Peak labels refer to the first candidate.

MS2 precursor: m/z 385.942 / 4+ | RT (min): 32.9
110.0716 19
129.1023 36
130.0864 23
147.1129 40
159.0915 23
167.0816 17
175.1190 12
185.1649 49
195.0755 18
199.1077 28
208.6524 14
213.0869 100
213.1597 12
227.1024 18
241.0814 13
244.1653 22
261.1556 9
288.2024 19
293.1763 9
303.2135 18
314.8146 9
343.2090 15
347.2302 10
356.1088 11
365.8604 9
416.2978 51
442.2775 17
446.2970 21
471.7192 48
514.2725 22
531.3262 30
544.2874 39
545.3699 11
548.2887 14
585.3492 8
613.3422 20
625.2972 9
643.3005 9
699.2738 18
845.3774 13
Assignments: 175.1190 (y1) | 343.2090 (y3) | 442.2775 (y4) | 548.2887 (y10²⁺) | 365.8604 (y10³⁺) | 110.0716 (imm(H)) | 159.0915 (imm(W))
First choice: QMWSGRDTHVAPR, probability 0.90
Formula: C65H101N23O19S | Theoretical neutral mass: 1539.7365 Da | Share of listed intensity explained: 12% | Cleavages seen: 4 of 12 | Protein's organism: Mus musculus | Residues whose order the peaks leave open: Q1-W3, S4-H9, A11-P12
Likely co-fragmented peptide: SARAQVVVTVK (3+, m/z 386.57): 147.1129 (y1) | 347.2302 (y3) | 446.2970 (y4) | 514.2725 (b5) | 545.3699 (y5) | 613.3422 (b6)

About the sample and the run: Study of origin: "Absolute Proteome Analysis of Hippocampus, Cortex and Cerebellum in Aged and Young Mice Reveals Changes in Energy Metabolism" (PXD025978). Source species: Mus musculus. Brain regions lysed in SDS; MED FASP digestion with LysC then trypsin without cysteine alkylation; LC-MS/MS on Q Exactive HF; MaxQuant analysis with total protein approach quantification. Sample details: strain: C57BL/10J; extract: SDS lysate, MED FASP LysC and trypsin digest. The protease used was trypsin. The spectra come from Q Exactive HF, and fragmentation was by HCD.